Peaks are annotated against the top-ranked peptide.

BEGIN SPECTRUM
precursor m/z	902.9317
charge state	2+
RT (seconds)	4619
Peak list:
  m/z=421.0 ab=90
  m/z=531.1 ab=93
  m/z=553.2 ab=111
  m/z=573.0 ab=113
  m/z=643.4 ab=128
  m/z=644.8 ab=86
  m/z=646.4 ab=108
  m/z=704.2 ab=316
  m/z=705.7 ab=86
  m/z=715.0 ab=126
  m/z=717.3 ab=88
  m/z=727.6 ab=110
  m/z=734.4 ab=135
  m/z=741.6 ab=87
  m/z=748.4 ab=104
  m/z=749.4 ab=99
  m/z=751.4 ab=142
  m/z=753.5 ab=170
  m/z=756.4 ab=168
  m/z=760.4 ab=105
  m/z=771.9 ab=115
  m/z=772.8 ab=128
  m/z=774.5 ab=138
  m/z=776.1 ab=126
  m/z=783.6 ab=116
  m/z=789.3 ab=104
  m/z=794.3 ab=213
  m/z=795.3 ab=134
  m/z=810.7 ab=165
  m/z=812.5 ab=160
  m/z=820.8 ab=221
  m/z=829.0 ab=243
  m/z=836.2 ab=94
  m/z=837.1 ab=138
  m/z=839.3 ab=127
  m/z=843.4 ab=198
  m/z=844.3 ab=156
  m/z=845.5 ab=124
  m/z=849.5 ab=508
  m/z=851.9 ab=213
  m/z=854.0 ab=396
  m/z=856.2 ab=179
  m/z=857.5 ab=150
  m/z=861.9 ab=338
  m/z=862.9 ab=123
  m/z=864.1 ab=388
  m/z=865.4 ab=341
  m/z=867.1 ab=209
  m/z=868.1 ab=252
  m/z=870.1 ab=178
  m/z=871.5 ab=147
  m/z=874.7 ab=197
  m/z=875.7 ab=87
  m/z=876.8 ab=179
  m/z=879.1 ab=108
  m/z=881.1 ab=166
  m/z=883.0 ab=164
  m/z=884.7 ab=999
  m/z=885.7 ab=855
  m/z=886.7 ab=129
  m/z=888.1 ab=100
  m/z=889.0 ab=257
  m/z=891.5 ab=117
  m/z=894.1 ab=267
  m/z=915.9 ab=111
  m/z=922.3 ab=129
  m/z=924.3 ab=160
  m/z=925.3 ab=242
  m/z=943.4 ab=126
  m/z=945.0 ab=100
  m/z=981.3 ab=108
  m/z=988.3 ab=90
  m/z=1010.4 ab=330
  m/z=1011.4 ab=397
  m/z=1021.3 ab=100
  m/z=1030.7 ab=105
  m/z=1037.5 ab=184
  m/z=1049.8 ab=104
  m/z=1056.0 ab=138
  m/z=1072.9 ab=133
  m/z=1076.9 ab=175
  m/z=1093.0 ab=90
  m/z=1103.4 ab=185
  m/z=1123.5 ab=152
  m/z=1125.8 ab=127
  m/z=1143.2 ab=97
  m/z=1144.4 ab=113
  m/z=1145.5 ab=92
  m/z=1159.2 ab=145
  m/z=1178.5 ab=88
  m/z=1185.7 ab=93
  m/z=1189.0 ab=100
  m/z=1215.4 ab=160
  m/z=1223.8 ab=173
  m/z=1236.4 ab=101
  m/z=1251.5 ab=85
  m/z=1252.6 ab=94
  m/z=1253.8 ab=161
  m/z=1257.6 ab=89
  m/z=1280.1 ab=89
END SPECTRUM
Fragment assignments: {"y4": 531.1, "y5 +N[+0.9840]": 646.4, "y7 +DY": 924.3, "y8 +S": 1011.4, "y10 +QL": 1252.6, "b4": 553.2, "b6 +QL": 794.3, "p-H2O^2": 894.1, "b6+i": 795.3}
Top hit: FLEYQLSDYN[+0.9840]GWLR
Conf.: very low

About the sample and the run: enzyme=trypsin. The experiment used CID for fragmentation. Fragment m/z values are accurate only to about 0.5.